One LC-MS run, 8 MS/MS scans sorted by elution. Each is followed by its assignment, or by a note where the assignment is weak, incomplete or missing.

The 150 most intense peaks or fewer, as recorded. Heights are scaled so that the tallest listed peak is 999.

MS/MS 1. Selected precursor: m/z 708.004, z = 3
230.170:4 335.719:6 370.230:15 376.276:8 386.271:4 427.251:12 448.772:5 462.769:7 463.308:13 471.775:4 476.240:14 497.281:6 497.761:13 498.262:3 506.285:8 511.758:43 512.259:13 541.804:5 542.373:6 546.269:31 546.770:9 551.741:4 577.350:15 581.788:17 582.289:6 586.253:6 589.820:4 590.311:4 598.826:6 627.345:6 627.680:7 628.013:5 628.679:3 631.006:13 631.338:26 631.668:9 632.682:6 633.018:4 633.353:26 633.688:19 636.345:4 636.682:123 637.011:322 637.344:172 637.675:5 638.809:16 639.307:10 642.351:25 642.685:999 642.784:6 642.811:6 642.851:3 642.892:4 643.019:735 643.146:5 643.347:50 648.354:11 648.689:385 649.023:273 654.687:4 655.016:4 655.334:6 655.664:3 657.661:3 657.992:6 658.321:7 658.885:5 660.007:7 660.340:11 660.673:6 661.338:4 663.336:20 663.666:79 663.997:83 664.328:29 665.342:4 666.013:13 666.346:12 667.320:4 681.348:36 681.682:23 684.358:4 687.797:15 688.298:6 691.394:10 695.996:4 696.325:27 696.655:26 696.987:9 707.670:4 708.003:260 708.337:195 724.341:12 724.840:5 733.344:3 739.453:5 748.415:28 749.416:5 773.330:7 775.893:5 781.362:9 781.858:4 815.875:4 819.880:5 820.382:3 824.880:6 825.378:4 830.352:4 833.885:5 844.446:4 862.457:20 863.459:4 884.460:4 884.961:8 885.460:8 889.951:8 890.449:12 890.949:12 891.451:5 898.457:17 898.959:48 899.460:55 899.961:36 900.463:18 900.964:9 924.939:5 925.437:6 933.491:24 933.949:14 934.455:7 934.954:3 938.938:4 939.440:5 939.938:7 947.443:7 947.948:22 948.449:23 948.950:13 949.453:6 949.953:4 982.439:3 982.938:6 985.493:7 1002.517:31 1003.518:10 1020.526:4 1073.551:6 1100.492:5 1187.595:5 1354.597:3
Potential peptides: {"[+229.1629]-RRQS[+79.9663]NAS[+79.9663]ANGNNSK[+229.1629]": "90%"}
Chemical formula: C72[13C]8H140N28[15N]2O33P2; Theoretical neutral mass: 2120.9883 Da; Share of listed intensity explained: 19%; Backbone bonds with an ion: 12 of 13; Protein's organism: Plasmodium falciparum; Neutral mass: 2120.990 Da
Annotation: 708.003 is prec(3+); 708.337 is prec(3+) M+1; 511.758 is b6(2+); 1002.517 is y8-H3PO4; 546.269 is b7-H3PO4(2+); 748.415 is y5; 933.491 is y7; 862.457 is y6; 581.788 is b8-H3PO4(2+); 638.809 is b9-H3PO4(2+); 370.230 is b4-H3PO4(2+); 577.350 is y3; 687.797 is b9(2+); 476.240 is b5(2+); 512.259 is b6(2+) M+1; 463.308 is y2; 724.341 is b11-H3PO4(2+); 427.251 is b5-H3PO4(2+); 1003.518 is y8-H3PO4 M+1; 691.394 is y4; 639.307 is b9-H3PO4(2+) M+1; 781.362 is b12-H3PO4(2+); 546.770 is b7-H3PO4(2+) M+1; 376.276 is y1; 773.330 is b11(2+); 462.769 is b6-H3PO4(2+); 542.373 is b2; 1073.551 is y9-H3PO4; 688.298 is b9(2+) M+1; 335.719 is b3(2+); 582.289 is b8-H3PO4(2+) M+1; 586.253 is b7-H2O(2+); 824.880 is b13-H3PO4(2+); 1187.595 is y10-H3PO4; 724.840 is b11-H3PO4(2+) M+1; 819.880 is y13-H3PO4(2+); 749.416 is y5 M+1; 1100.492 is y8; 739.453 is b4-H3PO4; 844.446 is y6-H2O; 830.352 is b12(2+); 667.320 is b10-H3PO4(2+); 825.378 is b13-H3PO4(2+) M+1; 781.858 is b12-H3PO4(2+) M+1; 386.271 is b1; 863.459 is y6 M+1; 230.170 is whole tag; 820.382 is y13-H3PO4(2+) M+1; 1354.597 is y11-H3PO4

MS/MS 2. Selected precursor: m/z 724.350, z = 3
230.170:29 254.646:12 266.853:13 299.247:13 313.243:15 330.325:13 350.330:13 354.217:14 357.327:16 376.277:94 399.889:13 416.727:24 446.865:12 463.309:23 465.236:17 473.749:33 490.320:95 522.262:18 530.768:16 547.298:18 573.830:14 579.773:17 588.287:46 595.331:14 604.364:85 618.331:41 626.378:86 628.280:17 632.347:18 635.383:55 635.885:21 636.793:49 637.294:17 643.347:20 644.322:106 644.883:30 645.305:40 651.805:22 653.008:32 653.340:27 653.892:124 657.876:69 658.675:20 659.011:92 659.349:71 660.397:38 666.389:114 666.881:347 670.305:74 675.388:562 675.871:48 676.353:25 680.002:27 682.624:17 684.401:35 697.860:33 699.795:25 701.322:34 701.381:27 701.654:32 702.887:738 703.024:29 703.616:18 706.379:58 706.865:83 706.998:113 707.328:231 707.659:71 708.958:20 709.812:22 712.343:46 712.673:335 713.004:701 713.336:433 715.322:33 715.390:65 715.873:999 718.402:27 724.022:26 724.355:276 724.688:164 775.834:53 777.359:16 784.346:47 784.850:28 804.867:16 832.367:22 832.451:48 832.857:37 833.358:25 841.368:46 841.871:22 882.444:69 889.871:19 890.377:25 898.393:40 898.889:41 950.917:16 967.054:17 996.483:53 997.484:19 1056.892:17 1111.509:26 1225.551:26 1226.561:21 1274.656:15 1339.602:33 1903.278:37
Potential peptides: {"[+229.1629]-ETSATYNDNNNNNNK[+229.1629]": "90%"}
Chemical formula: C82[13C]8H141N25[15N]2O35; Theoretical neutral mass: 2170.0292 Da; Share of listed intensity explained: 17%; Backbone bonds with an ion: 11 of 14; Protein's organism: Plasmodium falciparum; Neutral mass: 2170.028 Da
Annotation: 724.355 is prec(3+); 724.688 is prec(3+) M+1; 490.320 is y2; 376.277 is y1; 604.364 is y3; 882.444 is b6; 996.483 is b7; 636.793 is y9-NH3(2+); 832.451 is y5; 588.287 is y8(2+); 618.331 is b4; 645.305 is y9(2+); 473.749 is y6(2+); 1339.602 is b10; 230.170 is whole tag; 701.381 is y4-NH3; 718.402 is y4; 1225.551 is b9; 1111.509 is b8; 416.727 is y5(2+); 1226.561 is b9 M+1; 997.484 is b7 M+1; 547.298 is b3; 522.262 is y7-NH3(2+); 637.294 is y9-NH3(2+) M+1; 465.236 is y6-NH3(2+); 579.773 is y8-NH3(2+); 777.359 is y11(2+); 530.768 is y7(2+)

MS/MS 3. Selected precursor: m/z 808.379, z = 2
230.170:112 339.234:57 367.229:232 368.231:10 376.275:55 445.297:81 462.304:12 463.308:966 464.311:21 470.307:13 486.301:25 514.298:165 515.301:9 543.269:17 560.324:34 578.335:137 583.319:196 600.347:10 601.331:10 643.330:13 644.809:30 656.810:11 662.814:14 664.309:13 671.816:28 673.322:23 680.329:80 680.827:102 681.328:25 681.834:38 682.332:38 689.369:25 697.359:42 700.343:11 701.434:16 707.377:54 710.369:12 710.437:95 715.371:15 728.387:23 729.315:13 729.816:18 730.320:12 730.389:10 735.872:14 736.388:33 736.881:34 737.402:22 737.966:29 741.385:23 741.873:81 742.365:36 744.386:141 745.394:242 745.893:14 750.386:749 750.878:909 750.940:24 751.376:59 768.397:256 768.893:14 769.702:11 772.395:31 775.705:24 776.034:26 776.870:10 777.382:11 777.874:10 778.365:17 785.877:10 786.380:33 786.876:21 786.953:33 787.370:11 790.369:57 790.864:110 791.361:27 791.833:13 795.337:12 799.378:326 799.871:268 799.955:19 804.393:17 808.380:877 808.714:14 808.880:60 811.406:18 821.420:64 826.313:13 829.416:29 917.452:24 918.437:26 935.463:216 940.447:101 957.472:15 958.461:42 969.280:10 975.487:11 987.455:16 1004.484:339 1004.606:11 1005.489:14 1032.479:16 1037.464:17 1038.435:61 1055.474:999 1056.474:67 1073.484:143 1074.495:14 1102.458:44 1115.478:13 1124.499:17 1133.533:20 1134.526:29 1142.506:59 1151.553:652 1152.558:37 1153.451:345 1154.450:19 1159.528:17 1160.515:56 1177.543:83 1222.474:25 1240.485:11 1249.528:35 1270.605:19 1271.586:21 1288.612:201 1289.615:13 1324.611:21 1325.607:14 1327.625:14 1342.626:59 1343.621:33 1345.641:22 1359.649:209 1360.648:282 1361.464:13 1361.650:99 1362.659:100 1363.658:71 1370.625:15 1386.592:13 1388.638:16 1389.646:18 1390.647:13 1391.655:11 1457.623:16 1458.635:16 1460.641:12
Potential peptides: {"[+229.1629]-HFS[+79.9663]NNEDSK[+229.1629]": "99%"}
Chemical formula: C60[13C]8H105N16[15N]2O25P; Theoretical neutral mass: 1614.7445 Da; Share of listed intensity explained: 52%; Backbone bonds with an ion: 8 of 8; Protein's organism: Plasmodium falciparum; Neutral mass: 1614.743 Da
Annotation: 1055.474 is b7-H3PO4; 463.308 is y2; 808.380 is prec(2+); 1151.553 is y8-H3PO4; 1153.451 is b7; 1004.484 is y7-H3PO4; 799.378 is prec-H2O(2+); 367.229 is b1; 935.463 is y6; 583.319 is b3-H3PO4; 514.298 is b2; 578.335 is y3; 230.170 is whole tag; 940.447 is b6-H3PO4; 445.297 is y2-H2O; 1056.474 is b7-H3PO4 M+1; 821.420 is y5; 808.880 is prec(2+) M+1; 1142.506 is b8-H3PO4; 339.234 is a1; 376.275 is y1; 707.377 is y4; 1102.458 is y7; 697.359 is b4-H3PO4; 1152.558 is y8-H3PO4 M+1; 1249.528 is y8; 560.324 is y3-H2O; 918.437 is y6-NH3; 1222.474 is b8-H2O; 486.301 is a2; 689.369 is y4-H2O; 917.452 is y6-H2O; 464.311 is y2 M+1; 1154.450 is b7 M+1; 811.406 is b5-H3PO4; 804.393 is y5-NH3; 1005.489 is y7-H3PO4 M+1; 795.337 is b4; 1240.485 is b8; 368.231 is b1 M+1; 515.301 is b2 M+1

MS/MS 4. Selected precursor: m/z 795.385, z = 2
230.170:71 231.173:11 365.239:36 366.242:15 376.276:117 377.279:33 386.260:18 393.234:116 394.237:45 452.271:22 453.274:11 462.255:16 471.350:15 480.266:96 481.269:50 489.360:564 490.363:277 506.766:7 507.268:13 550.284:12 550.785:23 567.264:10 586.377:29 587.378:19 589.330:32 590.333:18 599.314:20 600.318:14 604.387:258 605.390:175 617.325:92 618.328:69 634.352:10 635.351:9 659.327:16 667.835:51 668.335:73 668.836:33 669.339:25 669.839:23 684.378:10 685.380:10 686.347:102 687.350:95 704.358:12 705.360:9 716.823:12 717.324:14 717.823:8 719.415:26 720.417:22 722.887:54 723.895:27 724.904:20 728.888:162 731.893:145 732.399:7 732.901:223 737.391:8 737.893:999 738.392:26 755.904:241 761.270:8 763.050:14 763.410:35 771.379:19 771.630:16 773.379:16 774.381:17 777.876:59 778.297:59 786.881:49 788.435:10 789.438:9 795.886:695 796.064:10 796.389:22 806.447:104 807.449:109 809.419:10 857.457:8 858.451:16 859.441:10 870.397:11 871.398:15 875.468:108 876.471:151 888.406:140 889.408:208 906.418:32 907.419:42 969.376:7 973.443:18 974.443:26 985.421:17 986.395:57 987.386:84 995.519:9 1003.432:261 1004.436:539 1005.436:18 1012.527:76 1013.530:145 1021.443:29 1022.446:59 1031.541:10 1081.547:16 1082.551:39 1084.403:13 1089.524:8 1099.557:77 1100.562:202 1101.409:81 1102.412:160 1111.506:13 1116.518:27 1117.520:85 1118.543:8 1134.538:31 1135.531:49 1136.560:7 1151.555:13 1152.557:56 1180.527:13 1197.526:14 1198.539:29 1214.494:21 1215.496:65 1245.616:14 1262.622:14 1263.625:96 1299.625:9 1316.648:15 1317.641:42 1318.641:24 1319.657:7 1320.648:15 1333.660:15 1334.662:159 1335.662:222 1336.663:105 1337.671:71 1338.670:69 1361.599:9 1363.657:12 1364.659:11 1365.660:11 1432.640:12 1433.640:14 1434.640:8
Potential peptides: {"[+229.1629]-YSHS[+79.9663]SDDIK[+229.1629]": "90%", "[+229.1629]-YSHSS[+79.9663]DDIK[+229.1629]": "10%"}
Chemical formula: C60[13C]8H107N14[15N]2O25P; Theoretical neutral mass: 1588.7540 Da; Share of listed intensity explained: 34%; Backbone bonds with an ion: 8 of 8; Protein's organism: Plasmodium falciparum; Neutral mass: 1588.755 Da
Annotation (top candidate): 489.360 is y2; 490.363 is y2 M+1; 1003.432 is b7-H3PO4; 604.387 is y3; 605.390 is y3 M+1; 888.406 is b6-H3PO4; 376.276 is y1; 393.234 is b1; 807.449 is y5 M+1; 875.468 is y6-H3PO4; 806.447 is y5; 686.347 is b4-H3PO4; 480.266 is b2; 617.325 is b3; 1101.409 is b7; 1099.557 is y8-H3PO4; 1012.527 is y7-H3PO4; 230.170 is whole tag; 618.328 is b3 M+1; 481.269 is b2 M+1; 394.237 is b1 M+1; 365.239 is a1; 377.279 is y1 M+1; 589.330 is a3; 586.377 is y3-H2O; 1116.518 is b8-H3PO4; 719.415 is y4; 452.271 is a2; 720.417 is y4 M+1; 1214.494 is b8; 599.314 is b3-H2O; 587.378 is y3-H2O M+1; 973.443 is y6; 590.333 is a3 M+1; 773.379 is b5-H3PO4; 462.255 is b2-H2O; 471.350 is y2-H2O; 366.242 is a1 M+1; 1197.526 is y8; 600.318 is b3-H2O M+1; 550.284 is y8-H3PO4(2+); 453.274 is a2 M+1; 231.173 is whole tag M+1; 788.435 is y5-H2O; 789.438 is y5-H2O M+1; 506.766 is y7-H3PO4(2+)

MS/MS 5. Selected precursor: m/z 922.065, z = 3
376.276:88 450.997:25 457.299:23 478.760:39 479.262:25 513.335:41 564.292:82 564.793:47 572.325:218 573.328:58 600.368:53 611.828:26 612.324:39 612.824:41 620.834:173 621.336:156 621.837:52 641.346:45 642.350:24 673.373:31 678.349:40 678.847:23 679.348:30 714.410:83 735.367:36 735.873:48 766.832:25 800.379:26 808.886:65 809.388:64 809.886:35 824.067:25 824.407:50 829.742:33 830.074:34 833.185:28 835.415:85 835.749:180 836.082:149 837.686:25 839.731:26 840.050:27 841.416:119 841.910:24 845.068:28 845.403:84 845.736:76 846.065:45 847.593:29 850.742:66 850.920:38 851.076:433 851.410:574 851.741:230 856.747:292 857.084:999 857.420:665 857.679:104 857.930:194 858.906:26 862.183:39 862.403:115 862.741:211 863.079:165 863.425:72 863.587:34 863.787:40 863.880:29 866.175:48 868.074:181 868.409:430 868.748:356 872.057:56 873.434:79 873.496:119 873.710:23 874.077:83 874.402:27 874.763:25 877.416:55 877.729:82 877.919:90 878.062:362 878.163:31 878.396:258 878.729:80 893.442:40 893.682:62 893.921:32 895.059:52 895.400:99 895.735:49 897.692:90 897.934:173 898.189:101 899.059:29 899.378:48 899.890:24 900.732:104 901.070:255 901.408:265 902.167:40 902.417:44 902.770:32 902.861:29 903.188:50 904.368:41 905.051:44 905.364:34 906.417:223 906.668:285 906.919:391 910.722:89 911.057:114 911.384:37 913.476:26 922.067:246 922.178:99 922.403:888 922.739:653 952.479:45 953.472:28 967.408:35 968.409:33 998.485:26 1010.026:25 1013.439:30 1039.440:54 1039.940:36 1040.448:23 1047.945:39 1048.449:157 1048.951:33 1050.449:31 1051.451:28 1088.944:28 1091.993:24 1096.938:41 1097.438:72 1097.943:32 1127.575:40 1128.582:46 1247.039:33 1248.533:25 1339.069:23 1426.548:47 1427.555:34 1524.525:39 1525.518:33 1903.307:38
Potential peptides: {"[+229.1629]-NIDS[+79.9663]NNT[+79.9663]M[+15.9949]NDLGNNQNSHK[+229.1629]": "99%"}
Chemical formula: C98[13C]8H174N32[15N]2O46P2S; Theoretical neutral mass: 2763.1726 Da; Share of listed intensity explained: 20%; Backbone bonds with an ion: 14 of 18; Protein's organism: Plasmodium falciparum; Neutral mass: 2763.173 Da
Annotation: 901.408 is prec-CH4SO(3+) M+2; 901.070 is prec-CH4SO(3+) M+1; 922.067 is prec(3+); 572.325 is b3; 620.834 is y9(2+); 621.336 is y9(2+) M+1; 900.732 is prec-CH4SO(3+); 376.276 is y1; 714.410 is y4; 564.292 is y8(2+); 1097.438 is y16(2+) M+1; 808.886 is y12(2+); 809.388 is y12(2+) M+1; 573.328 is b3 M+1; 600.368 is y3; 621.837 is y9(2+) M+2; 735.873 is y11(2+) M+1; 564.793 is y8(2+) M+1; 1426.548 is b10-H3PO4; 1128.582 is y8 M+1; 641.346 is b4-H3PO4; 1096.938 is y16(2+); 513.335 is y2; 612.824 is y9-NH3(2+) M+1; 1127.575 is y8; 678.349 is y10(2+); 478.760 is y6(2+); 612.324 is y9-NH3(2+); 1047.945 is y16-H3PO4(2+); 1524.525 is b10; 735.367 is y11(2+); 967.408 is b6; 809.886 is y12(2+) M+2; 1427.555 is b10-H3PO4 M+1; 968.409 is b6 M+1; 1525.518 is b10 M+1; 1097.943 is y16(2+) M+2; 1050.449 is b7-H3PO4; 679.348 is y10(2+) M+2; 1013.439 is y15(2+); 1051.451 is b7-H3PO4 M+1; 611.828 is y9-H2O(2+); 800.379 is y12-NH3(2+); 479.262 is y6(2+) M+1; 642.350 is b4-H3PO4 M+1; 457.299 is b2; 678.847 is y10(2+) M+1

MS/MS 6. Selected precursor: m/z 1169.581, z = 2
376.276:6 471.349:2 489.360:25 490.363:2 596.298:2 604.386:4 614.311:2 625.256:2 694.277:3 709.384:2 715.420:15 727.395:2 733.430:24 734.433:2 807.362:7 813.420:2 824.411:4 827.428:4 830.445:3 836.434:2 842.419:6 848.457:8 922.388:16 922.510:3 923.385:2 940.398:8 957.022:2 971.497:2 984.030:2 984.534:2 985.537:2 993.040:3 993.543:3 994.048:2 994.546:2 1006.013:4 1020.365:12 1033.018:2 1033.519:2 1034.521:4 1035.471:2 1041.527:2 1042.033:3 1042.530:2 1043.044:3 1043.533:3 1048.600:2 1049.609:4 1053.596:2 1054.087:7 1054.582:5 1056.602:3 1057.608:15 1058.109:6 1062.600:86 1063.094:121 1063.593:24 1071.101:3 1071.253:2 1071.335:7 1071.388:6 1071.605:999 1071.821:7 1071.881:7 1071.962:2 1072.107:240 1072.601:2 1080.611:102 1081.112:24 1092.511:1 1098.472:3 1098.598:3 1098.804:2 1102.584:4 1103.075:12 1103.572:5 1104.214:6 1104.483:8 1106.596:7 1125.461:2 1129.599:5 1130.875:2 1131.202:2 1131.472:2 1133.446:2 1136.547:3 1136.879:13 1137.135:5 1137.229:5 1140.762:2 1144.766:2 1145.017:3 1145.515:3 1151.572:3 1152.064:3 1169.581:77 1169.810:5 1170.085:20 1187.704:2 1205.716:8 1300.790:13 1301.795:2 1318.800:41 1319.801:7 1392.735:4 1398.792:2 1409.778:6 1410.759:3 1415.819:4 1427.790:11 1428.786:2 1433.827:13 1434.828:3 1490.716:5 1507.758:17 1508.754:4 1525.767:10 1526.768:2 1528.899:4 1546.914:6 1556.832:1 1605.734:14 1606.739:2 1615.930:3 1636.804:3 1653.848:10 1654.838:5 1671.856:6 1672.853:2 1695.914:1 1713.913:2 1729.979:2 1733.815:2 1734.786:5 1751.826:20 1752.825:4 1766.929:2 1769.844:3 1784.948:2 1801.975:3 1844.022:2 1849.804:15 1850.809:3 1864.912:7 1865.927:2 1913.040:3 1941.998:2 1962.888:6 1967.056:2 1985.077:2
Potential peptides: {"[+229.1629]-S[+79.9663]NNS[+79.9663]IDLK[+229.1629]DEDIK[+229.1629]": "90%"}
Chemical formula: C85[13C]12H165N20[15N]3O38P2; Theoretical neutral mass: 2337.1475 Da; Share of listed intensity explained: 19%; Backbone bonds with an ion: 11 of 12; Protein's organism: Plasmodium falciparum; Neutral mass: 2337.147 Da
Annotation: 1169.581 is prec(2+); 1318.800 is y7; 489.360 is y2; 733.430 is y4; 1751.826 is b11-H3PO4; 1170.085 is prec(2+) M+1; 1507.758 is b9-H3PO4; 922.388 is b6-H3PO4; 1849.804 is b11; 715.420 is y4-H2O; 1605.734 is b9; 1300.790 is y7-H2O; 1433.827 is y8; 1020.365 is b6; 848.457 is y5; 1205.716 is y6; 1864.912 is b12-H3PO4; 807.362 is b5-H3PO4; 1319.801 is y7 M+1; 1962.888 is b12; 1546.914 is y9; 376.276 is y1; 1490.716 is b8; 1734.786 is b10; 1415.819 is y8-H2O; 1752.825 is b11-H3PO4 M+1; 604.386 is y3; 1392.735 is b8-H3PO4; 1508.754 is b9-H3PO4 M+1; 1528.899 is y9-H2O; 922.510 is y12-H3PO4(2+); 830.445 is y5-H2O; 1636.804 is b10-H3PO4; 1615.930 is y10-H3PO4; 1850.809 is b11 M+1; 1434.828 is y8 M+1; 694.277 is b4-H3PO4; 1606.739 is b9 M+1; 734.433 is y4 M+1; 625.256 is b3; 923.385 is b6-H3PO4 M+1; 1133.446 is b7; 471.349 is y2-H2O; 1865.927 is b12-H3PO4 M+1; 490.363 is y2 M+1; 1844.022 is y12-H3PO4; 971.497 is y12(2+); 1301.795 is y7-H2O M+1; 1941.998 is y12; 1035.471 is b7-H3PO4; 1187.704 is y6-H2O; 1729.979 is y11-H3PO4; 1713.913 is y10

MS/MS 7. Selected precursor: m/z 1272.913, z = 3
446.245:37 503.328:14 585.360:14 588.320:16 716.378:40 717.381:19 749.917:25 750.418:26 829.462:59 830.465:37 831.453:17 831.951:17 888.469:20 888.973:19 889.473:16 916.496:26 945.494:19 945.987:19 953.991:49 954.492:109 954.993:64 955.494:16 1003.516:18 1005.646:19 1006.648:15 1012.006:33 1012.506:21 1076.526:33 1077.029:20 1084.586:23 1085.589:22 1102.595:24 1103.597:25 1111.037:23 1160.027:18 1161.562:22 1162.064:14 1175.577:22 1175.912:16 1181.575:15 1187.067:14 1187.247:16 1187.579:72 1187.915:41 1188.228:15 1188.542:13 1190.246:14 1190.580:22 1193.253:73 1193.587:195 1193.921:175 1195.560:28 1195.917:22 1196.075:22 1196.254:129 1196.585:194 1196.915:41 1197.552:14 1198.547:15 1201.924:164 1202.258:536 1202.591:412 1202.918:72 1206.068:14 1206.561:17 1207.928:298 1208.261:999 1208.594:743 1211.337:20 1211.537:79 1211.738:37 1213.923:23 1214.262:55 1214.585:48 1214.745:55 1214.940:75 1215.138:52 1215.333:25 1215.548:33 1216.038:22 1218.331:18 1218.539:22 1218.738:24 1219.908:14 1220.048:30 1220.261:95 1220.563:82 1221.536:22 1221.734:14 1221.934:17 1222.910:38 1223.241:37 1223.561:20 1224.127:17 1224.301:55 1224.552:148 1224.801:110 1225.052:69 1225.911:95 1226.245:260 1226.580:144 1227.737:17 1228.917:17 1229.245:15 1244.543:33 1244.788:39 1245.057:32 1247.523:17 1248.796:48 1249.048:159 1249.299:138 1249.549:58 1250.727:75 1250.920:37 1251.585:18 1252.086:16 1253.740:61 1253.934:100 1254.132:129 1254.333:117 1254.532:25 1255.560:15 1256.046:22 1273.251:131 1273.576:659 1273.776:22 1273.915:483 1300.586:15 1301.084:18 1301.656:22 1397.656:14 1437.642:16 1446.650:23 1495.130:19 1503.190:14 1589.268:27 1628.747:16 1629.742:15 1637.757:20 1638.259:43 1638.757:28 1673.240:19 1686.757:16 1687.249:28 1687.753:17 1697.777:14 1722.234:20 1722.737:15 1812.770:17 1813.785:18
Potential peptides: {"[+229.1629]-TDAAQISSVES[+79.9663]TS[+79.9663]EDMNYSNEYGSQK[+229.1629]K[+229.1629]": "50%", "[+229.1629]-TDAAQISSVES[+79.9663]T[+79.9663]SEDMNYSNEYGSQK[+229.1629]K[+229.1629]": "20%", "[+229.1629]-TDAAQISSVEST[+79.9663]S[+79.9663]EDMNYSNEYGSQK[+229.1629]K[+229.1629]": "15%", "none of these": "15%"}
Protein's organism: Plasmodium falciparum; Neutral mass: 3815.717 Da
Annotation (top candidate): 954.492 is y12(2+) M+1; 954.993 is y12(2+) M+2; 829.462 is b6; 953.991 is y12(2+); 716.378 is b5; 446.245 is b2; 830.465 is b6 M+1; 916.496 is b7; 750.418 is y9(2+) M+1; 749.917 is y9(2+); 1103.597 is b9 M+1; 1102.595 is b9; 1084.586 is b9-H2O; 1085.589 is b9-H2O M+1; 888.469 is y11(2+); 717.381 is b5 M+1; 888.973 is y11(2+) M+1; 1005.646 is y5; 1813.785 is b15-H3PO4 M+1; 831.951 is y10(2+) M+1; 831.453 is y10(2+); 1812.770 is b15-H3PO4; 588.320 is b4; 889.473 is y11(2+) M+2; 955.494 is y12(2+) M+3; 1006.648 is y5 M+1; 503.328 is y5(2+)

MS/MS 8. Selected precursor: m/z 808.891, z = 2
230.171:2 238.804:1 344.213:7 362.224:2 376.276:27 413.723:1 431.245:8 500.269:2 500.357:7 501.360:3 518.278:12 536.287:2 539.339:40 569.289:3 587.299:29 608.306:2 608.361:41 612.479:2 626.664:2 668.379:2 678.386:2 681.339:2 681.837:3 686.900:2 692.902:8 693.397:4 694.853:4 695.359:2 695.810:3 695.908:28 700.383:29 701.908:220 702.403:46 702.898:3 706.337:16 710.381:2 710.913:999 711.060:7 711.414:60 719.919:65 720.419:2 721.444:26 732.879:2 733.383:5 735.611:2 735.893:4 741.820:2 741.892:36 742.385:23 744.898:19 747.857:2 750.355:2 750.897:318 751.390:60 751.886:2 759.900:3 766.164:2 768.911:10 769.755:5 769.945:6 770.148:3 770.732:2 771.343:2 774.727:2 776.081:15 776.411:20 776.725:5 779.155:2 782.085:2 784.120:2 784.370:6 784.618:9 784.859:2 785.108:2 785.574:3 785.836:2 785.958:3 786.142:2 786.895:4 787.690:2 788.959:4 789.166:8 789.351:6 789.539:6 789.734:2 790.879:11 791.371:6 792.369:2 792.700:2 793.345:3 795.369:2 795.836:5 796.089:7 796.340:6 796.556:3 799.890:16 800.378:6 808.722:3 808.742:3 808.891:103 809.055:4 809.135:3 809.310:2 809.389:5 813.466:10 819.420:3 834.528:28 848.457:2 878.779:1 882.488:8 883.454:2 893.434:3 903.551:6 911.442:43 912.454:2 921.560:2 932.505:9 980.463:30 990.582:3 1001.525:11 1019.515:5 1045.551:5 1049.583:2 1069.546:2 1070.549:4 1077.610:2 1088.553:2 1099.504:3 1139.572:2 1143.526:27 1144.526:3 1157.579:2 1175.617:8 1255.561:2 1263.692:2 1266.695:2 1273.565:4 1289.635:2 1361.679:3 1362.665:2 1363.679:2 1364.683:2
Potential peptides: {"[+229.1629]-NSSS[+79.9663]LLS[+79.9663]YK[+229.1629]": "98%"}
Chemical formula: C59[13C]8H113N13[15N]2O26P2; Theoretical neutral mass: 1615.7666 Da; Share of listed intensity explained: 20%; Backbone bonds with an ion: 8 of 8; Protein's organism: Plasmodium falciparum; Neutral mass: 1615.767 Da
Annotation: 808.891 is prec(2+); 911.442 is b6; 608.361 is y3-H3PO4; 539.339 is y2; 980.463 is b7-H3PO4; 587.299 is b4-H3PO4; 700.383 is b5-H3PO4; 834.528 is y5-H3PO4; 1143.526 is b8-H3PO4; 376.276 is y1; 721.444 is y4-H3PO4; 799.890 is prec-H2O(2+); 706.337 is y3; 518.278 is b3; 1001.525 is y6-H3PO4; 813.466 is b6-H3PO4; 932.505 is y5; 431.245 is b2; 344.213 is b1; 800.378 is prec-NH3(2+); 1273.565 is y8; 819.420 is y4; 1099.504 is y6; 1144.526 is b8-H3PO4 M+1; 893.434 is b6-H2O; 759.900 is prec-H3PO4(2+); 883.454 is a6; 1088.553 is y7-H3PO4; 500.269 is b3-H2O; 1255.561 is y8-H2O; 230.171 is whole tag

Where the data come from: The biological source of the sample is Plasmodium falciparum 3D7. Sample conditions: strain: 3D7 DiCre PP7-HA:loxP; material: schizonts (saponin-lysed parasite pellet); medium: RPMI 1640 with Albumax II in human erythrocytes; extract: SMOAC phosphopeptide enrichment, basic reversed-phase fractionation; tmt channels: vehicle (DMSO) vs rapamycin-induced PP7 disruption, 5 each; fraction: fraction 4. For digestion, trypsin was used. For these measurements the instrument was Orbitrap Eclipse and fragmentation was done by CID.